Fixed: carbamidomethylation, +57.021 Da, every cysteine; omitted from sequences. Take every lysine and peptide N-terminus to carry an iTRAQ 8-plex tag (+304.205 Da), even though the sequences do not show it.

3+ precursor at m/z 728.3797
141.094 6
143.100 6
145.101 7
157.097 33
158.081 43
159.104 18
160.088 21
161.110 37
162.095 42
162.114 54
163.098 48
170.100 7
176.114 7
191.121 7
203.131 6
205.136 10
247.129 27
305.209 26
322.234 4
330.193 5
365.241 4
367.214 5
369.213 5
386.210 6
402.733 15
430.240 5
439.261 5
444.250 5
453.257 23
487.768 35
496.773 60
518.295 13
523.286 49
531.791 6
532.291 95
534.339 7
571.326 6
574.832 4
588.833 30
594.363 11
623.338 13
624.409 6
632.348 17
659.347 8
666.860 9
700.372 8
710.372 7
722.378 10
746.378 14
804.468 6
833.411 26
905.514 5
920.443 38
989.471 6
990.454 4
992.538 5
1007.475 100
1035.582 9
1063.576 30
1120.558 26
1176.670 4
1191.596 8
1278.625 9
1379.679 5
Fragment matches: y4 at 430.240, y6 at 659.347, y7 at 746.378, y8 at 833.411, y9 at 920.443, y10 at 1007.475, y11 at 1120.558, y12 at 1191.596, y13 at 1278.625, y14 at 1379.679, b4++ at 367.214, b5 at 804.468, b5++ at 402.733, b6 at 905.514, b6++ at 453.257, b7 at 992.538, b7++ at 496.773, b8 at 1063.576, b8++ at 532.291, b9 at 1176.670, b9++ at 588.833, b10++ at 632.348, y10-H2O at 989.471, y10-NH3 at 990.454, b6-H2O++ at 444.250, b7-H2O++ at 487.768, b8-H2O++ at 523.286, b10-H2O++ at 623.338, b11-H2O++ at 666.860, b12-H2O++ at 710.372, a8 at 1035.582, parent-H2O+++ at 722.378
Sequence: RGNTATSAISSSSTQTGPR
How sure: high, 99%
Formula: C80[13C]7H151N30[15N]O34; Bonds covered: 11 of 18; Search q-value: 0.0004; Protein match: RRM domain-containing protein (PHATRDRAFT_43274, B7FR73); Location: 282-300; Residues whose order the peaks leave open: R1-T4, T14-Q15, T16-R19

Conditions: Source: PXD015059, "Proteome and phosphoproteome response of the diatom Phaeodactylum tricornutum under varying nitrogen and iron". organism=Phaeodactylum tricornutum. Sample conditions: material: cells. enzyme=trypsin. The experiment used LTQ Orbitrap Velos as its mass spectrometer.